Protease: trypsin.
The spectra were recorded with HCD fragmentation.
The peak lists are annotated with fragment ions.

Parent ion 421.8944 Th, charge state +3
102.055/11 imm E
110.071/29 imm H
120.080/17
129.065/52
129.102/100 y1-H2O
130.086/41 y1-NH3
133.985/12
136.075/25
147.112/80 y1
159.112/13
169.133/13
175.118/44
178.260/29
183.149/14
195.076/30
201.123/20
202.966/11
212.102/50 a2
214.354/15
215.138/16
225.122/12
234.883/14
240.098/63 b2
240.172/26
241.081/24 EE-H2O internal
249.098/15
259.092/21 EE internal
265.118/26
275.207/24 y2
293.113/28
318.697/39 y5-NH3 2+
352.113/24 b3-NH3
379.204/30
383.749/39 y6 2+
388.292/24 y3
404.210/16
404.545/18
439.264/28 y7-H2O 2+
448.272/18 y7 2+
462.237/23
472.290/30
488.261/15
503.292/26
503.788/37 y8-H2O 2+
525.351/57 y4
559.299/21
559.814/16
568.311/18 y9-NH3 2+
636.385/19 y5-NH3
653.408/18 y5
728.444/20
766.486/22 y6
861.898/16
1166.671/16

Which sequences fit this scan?
[-17.0265]-QQEEIQHIKK
ID confidence: firm, 99%

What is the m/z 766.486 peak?
At m/z 766.486: y6, corresponding to the last 6 residues (IQHIKK), charge 1+.